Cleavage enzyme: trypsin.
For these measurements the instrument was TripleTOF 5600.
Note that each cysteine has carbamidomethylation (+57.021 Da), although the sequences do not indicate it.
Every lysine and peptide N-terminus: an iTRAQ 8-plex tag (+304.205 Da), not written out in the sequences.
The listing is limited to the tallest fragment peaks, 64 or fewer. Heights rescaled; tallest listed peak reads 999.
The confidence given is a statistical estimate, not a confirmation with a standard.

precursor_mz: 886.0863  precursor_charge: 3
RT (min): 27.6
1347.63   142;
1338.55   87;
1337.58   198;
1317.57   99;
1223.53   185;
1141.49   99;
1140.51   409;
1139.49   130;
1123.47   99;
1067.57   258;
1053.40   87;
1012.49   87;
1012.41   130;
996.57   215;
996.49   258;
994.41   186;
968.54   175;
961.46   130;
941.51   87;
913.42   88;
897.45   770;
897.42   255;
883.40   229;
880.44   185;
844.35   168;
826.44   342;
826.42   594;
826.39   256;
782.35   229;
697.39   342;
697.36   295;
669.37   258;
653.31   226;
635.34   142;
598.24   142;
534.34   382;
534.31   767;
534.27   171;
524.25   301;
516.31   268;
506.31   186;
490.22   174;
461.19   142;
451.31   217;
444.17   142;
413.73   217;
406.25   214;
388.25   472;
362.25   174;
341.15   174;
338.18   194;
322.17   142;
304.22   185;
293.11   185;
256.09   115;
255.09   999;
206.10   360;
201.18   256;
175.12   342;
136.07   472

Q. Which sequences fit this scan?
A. TQYEAVATSNM(ox)QETEEWYR
Posterior probability: 99%

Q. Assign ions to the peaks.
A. {"136.07": "imm(Y)", "175.12": "y1", "293.11": "internal-YE", "338.18": "y2", "406.25": "b1", "516.31": "b2-H2O", "524.25": "y3", "534.31": "b2", "653.31": "y4", "669.37": "a3", "697.39": "b3", "782.35": "y5", "826.42": "b4", "880.44": "b5-NH3", "883.40": "y6", "897.45": "b5", "994.41": "y7-H2O", "1067.57": "b7", "1123.47": "y8-NH3", "1140.51": "y8", "1223.53": "y9-CH4SO", "1337.58": "y10-CH4SO"}

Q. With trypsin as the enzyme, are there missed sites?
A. Zero.